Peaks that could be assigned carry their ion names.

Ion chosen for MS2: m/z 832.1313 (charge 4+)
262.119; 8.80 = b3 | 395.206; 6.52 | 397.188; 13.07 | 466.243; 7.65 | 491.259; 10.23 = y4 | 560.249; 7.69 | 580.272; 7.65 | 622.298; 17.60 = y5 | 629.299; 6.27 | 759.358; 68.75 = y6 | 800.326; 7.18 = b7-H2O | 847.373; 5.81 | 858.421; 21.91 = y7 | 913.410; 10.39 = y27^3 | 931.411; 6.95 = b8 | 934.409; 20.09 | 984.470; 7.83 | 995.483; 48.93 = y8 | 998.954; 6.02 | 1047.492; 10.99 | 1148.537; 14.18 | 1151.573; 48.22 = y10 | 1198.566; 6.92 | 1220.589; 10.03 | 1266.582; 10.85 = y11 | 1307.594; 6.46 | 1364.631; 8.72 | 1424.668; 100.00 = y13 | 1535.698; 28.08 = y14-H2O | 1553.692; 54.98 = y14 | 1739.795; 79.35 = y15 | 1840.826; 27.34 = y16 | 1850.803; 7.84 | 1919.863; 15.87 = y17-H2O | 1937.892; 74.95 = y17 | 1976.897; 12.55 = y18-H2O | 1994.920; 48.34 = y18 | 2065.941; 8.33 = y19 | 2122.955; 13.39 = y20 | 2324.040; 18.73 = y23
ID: GFGYYETIAGGSGAGPTWEGTDGVHVHMTNTR (confidence 0.99)
Mods: none | Molecular formula: C145H209N41O48S | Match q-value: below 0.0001 | Protein's organism: Sordaria macrospora | Observed mass: 3324.496 Da
Likely co-fragmented peptide: EGLGSATLSM[Oxidation]AYAGYR (2+), giving y3 at 395.206, y4 at 466.243, y5 at 629.299, y7 at 847.373, y8 at 934.409, y9 at 1047.492, y10 at 1148.537

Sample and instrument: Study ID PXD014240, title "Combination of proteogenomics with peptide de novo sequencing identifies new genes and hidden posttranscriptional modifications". Biological source: Sordaria macrospora. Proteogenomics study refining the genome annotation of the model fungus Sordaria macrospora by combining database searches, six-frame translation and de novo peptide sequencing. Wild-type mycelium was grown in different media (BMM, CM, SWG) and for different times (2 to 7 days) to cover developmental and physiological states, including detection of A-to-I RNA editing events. Digestion of the proteins employed trypsin.